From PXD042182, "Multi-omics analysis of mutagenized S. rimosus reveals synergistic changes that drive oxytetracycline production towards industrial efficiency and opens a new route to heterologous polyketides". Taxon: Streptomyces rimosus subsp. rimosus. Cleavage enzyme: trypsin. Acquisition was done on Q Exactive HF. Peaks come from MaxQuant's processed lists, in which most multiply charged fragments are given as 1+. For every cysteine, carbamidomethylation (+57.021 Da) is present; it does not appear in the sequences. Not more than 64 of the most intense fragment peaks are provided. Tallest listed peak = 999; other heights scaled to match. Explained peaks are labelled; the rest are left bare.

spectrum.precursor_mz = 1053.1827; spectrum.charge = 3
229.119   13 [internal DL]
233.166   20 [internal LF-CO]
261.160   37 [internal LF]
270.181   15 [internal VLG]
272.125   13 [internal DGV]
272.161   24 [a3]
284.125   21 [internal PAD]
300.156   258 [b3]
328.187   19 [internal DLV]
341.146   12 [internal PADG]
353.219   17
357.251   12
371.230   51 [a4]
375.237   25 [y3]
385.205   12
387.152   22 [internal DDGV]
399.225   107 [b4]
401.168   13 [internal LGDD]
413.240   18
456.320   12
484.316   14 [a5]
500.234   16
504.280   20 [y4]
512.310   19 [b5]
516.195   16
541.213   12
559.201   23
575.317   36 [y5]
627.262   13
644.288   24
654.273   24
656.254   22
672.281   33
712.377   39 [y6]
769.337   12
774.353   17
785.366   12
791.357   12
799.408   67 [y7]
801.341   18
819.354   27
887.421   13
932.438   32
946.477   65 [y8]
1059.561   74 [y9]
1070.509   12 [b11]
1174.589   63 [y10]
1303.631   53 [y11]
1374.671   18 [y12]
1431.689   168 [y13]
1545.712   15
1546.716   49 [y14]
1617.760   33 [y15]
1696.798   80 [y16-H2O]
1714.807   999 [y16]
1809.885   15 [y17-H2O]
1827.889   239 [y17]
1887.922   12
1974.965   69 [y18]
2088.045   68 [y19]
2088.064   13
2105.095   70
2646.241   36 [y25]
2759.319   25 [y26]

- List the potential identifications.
  1) ADLVLGDDDGVLFLPADGAEDLFSHAESIR | 99%

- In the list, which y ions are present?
  y3, y4, y5, y6, y7, y8, y9, y10, y11, y12, y13, y14, y15, y16, y17, y18, y19, y25 and y26.

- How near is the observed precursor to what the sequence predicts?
  The calculated value is m/z 1053.1823, and the resulting error is +0.4 ppm.

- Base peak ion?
  m/z 1714.807 is labelled y16, which refers to the last 16 residues (PADGAEDLFSHAESIR), charge 1+.